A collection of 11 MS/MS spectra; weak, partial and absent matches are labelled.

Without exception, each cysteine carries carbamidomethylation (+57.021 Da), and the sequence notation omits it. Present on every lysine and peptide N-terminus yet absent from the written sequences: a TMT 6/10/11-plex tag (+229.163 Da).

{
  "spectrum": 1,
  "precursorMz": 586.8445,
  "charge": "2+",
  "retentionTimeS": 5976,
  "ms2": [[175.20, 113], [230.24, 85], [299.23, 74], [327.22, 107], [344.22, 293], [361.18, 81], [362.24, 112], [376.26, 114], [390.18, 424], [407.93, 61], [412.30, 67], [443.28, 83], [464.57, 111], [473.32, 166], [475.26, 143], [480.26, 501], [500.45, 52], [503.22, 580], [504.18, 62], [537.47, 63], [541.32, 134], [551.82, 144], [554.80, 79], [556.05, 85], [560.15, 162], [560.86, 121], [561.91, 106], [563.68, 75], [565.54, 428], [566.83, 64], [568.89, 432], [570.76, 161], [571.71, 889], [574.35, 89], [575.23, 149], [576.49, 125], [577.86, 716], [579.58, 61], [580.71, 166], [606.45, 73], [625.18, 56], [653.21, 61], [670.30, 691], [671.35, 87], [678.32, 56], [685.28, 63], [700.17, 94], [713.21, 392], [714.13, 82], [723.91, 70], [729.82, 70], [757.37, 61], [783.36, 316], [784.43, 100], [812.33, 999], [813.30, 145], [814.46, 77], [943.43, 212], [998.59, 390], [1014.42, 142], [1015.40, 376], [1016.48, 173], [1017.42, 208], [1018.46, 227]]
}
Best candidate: CIPLVWR - 0.60 or something else - 0.40
Annotated peaks: 175.20 = y1 | 361.18 = y2 | 362.24 = a1 | 390.18 = b1 | 475.26 = a2 | 503.22 = b2 | 504.18 = b2 M+1 | 577.86 = precursor-H2O++ | 653.21 = y5-NH3 | 670.30 = y5 | 671.35 = y5 M+1 | 685.28 = a4 | 713.21 = b4 | 714.13 = b4 M+1 | 783.36 = y6 | 784.43 = y6 M+1 | 812.33 = b5 | 813.30 = b5 M+1 | 998.59 = b6

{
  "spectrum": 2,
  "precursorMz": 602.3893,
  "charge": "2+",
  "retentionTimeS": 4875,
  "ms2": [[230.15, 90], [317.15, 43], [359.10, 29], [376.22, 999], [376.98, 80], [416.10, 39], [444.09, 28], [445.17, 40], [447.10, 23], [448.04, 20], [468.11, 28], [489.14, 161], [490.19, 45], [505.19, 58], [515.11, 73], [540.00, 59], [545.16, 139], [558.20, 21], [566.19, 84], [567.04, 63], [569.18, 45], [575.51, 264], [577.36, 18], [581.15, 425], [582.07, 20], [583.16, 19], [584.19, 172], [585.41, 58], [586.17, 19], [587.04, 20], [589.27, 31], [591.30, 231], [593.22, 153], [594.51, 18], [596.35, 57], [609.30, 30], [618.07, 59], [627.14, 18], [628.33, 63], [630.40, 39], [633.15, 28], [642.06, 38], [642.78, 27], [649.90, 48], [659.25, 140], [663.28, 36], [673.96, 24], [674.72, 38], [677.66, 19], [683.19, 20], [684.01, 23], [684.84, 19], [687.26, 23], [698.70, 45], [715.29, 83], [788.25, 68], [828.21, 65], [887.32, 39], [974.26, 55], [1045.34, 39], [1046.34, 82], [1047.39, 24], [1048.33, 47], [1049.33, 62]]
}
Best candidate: SVEGLLK - 0.25 or something else - 0.75
Annotated peaks: 317.15 = b1 | 359.10 = y1-NH3 | 376.22 = y1 | 416.10 = b2 | 489.14 = y2 | 490.19 = y2 M+1 | 545.16 = b3 | 584.19 = b4-H2O or y3-H2O | 593.22 = precursor-H2O++ | 659.25 = y4 | 687.26 = a5 | 715.29 = b5 | 788.25 = y5 | 828.21 = b6 | 887.32 = y6

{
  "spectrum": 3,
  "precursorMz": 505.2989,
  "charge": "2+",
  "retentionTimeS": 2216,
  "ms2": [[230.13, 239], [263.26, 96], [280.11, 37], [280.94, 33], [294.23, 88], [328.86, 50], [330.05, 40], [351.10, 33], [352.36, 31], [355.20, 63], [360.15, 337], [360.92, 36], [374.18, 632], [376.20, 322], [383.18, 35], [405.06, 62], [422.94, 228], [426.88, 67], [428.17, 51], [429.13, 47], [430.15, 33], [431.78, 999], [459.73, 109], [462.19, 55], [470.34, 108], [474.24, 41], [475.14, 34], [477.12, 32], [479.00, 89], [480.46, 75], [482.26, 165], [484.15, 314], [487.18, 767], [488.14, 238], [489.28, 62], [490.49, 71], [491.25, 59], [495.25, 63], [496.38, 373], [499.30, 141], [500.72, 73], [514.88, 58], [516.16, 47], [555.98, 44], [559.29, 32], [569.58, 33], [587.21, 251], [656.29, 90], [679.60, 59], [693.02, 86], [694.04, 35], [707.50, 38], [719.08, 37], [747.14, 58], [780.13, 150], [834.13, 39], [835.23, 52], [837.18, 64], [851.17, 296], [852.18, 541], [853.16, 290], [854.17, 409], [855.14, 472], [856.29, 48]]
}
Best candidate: no confident match

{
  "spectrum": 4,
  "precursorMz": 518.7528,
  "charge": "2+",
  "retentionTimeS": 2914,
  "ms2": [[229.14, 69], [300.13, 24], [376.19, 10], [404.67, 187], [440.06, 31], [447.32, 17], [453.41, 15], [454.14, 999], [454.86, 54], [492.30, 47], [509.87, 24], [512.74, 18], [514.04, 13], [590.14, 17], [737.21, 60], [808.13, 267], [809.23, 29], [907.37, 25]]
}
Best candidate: unknown

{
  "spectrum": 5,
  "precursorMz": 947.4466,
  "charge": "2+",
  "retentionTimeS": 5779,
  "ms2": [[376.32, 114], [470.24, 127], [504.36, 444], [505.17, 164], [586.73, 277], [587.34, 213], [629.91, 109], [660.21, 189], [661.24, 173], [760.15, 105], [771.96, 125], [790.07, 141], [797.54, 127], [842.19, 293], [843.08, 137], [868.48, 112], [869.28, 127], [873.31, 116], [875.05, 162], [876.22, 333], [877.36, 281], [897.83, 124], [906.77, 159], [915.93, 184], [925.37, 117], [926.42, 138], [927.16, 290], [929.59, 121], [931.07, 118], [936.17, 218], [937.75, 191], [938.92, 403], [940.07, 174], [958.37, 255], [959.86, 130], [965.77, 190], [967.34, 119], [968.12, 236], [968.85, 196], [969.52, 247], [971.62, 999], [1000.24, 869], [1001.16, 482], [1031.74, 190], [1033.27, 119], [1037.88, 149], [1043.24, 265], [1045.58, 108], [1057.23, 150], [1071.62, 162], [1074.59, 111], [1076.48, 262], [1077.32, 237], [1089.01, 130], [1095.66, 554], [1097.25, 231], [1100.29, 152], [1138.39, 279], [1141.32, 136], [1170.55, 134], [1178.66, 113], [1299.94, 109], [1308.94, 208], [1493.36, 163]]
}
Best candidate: unassigned

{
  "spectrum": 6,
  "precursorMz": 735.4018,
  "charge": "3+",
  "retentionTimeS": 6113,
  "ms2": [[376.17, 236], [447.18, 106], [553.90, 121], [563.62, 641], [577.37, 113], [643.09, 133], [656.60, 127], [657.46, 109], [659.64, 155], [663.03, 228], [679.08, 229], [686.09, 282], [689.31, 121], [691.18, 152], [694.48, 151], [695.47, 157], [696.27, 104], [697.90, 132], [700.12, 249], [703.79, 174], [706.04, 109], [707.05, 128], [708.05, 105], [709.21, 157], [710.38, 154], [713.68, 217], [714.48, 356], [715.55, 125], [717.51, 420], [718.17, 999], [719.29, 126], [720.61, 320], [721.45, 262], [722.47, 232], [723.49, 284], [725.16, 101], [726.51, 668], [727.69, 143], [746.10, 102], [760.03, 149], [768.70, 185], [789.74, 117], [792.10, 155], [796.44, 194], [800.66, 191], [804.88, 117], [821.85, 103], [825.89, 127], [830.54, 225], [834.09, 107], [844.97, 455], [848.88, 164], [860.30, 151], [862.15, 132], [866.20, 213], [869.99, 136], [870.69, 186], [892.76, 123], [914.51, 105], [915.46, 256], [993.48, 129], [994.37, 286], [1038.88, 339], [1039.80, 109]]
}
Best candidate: unassigned

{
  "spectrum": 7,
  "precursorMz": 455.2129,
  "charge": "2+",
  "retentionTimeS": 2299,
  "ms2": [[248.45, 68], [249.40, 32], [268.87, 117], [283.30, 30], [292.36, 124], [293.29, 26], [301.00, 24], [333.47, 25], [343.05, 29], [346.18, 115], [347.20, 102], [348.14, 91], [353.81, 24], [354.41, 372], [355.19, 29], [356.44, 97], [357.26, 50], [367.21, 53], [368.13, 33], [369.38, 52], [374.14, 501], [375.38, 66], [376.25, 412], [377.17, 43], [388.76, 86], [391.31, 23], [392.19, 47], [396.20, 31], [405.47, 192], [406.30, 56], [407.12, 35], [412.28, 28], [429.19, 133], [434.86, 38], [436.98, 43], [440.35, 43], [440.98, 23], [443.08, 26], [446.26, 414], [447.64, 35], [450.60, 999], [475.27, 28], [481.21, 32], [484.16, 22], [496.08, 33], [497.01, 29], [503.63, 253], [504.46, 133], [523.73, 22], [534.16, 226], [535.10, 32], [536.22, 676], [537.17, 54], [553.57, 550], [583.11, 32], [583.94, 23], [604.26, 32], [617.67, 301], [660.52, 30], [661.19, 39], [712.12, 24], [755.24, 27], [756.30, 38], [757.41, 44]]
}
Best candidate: none found

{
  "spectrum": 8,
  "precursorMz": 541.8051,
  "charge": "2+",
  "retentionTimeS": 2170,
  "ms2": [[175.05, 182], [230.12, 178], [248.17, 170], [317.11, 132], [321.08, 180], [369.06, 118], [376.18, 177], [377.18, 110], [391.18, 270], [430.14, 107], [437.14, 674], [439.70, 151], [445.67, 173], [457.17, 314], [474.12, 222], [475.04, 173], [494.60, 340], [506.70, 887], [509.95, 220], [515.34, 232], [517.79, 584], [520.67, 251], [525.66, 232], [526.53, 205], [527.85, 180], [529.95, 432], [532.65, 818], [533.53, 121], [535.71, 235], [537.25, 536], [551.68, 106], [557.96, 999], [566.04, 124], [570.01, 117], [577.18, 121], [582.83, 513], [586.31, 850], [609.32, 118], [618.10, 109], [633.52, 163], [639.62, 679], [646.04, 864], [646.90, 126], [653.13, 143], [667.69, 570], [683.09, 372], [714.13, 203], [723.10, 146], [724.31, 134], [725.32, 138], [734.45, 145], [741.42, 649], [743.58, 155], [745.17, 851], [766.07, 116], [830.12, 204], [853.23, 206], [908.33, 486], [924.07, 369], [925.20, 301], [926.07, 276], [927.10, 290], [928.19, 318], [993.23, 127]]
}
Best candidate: SLSEVYR - 0.75 or something else - 0.25
Annotated peaks: 175.05 = y1 | 317.11 = b1 | 321.08 = y2-NH3 | 430.14 = b2 | 437.14 = y3 | 532.65 = precursor-H2O++ | 566.04 = y4 | 646.04 = b4 | 646.90 = b4 M+1 | 653.13 = y5 | 745.17 = b5 | 908.33 = b6

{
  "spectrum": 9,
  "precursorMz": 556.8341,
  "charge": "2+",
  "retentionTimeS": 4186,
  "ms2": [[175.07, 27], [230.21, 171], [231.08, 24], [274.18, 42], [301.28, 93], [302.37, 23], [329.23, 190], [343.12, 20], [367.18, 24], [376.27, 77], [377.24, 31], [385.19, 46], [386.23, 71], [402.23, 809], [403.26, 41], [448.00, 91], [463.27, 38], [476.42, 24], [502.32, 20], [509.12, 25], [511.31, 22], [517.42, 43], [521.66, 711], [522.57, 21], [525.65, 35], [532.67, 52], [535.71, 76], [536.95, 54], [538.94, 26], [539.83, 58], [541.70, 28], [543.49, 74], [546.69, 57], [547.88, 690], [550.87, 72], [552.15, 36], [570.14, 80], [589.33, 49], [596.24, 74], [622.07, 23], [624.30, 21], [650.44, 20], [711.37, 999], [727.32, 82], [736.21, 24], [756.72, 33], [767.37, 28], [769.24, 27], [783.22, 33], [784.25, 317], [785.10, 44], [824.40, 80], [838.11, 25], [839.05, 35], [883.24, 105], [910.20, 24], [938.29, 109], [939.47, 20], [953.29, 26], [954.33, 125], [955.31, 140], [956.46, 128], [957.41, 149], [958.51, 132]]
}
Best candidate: VGPLDLNR - 0.75 or something else - 0.25
Annotated peaks: 175.07 = y1 | 301.28 = a1 | 329.23 = b1 | 385.19 = y3-NH3 | 386.23 = b2 | 402.23 = y3 | 403.26 = y3 M+1 | 547.88 = precursor-H2O++ | 596.24 = b4 | 711.37 = b5 | 727.32 = y6 | 767.37 = y7-NH3 | 784.25 = y7 | 785.10 = y7 M+1 | 824.40 = b6 | 938.29 = b7 | 939.47 = b7 M+1

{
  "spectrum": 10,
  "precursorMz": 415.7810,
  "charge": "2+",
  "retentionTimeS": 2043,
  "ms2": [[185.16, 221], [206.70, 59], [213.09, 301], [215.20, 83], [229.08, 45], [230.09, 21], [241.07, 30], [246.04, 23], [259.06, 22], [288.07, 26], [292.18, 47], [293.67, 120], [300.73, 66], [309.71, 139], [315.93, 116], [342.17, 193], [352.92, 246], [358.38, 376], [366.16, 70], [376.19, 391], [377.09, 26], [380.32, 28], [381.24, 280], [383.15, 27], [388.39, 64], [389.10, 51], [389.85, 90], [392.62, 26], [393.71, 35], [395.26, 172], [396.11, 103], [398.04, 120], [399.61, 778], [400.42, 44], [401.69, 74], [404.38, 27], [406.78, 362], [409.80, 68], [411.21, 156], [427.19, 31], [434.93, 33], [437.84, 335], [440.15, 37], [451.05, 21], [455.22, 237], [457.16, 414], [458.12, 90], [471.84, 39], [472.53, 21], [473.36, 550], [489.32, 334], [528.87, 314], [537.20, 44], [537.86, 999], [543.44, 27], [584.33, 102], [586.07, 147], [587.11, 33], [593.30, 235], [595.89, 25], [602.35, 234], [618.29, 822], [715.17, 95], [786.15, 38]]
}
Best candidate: unknown

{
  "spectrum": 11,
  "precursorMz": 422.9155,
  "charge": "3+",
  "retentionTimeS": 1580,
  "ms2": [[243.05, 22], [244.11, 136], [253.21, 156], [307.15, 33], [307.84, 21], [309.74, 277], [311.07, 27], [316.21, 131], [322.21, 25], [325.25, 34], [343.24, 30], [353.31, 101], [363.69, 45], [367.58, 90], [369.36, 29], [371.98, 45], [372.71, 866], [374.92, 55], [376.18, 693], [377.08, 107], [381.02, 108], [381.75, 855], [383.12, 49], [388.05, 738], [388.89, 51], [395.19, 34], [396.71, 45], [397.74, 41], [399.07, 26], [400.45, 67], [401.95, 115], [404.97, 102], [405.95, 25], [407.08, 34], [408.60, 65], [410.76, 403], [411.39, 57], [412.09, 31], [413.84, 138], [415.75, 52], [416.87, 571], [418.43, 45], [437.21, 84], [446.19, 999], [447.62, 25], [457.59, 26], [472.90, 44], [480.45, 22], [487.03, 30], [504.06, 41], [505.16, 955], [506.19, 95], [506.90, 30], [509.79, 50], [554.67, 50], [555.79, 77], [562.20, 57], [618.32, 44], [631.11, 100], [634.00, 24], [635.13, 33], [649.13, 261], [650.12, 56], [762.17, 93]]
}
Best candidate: TSSIGSEK - 0.30 or something else - 0.70
Annotated peaks: 253.21 = y2++ or b3++ | 309.74 = b4++ | 316.21 = y4-H2O++ | 372.71 = b6-H2O++ or y5-H2O++ | 376.18 = y1 | 377.08 = y1 M+1 | 381.75 = y5++ or b6++ | 416.87 = precursor-H2O+++ | 437.21 = b7-H2O++ | 446.19 = b7++ | 505.16 = y2 | 506.19 = y2 M+1 | 618.32 = b4 | 649.13 = y4 | 650.12 = y4 M+1 | 762.17 = b6 or y5

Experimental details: The sample is from Mus musculus. Proteins were digested with trypsin. The fragmentation method was CID. Expect fragment mass errors of up to 0.5 m/z.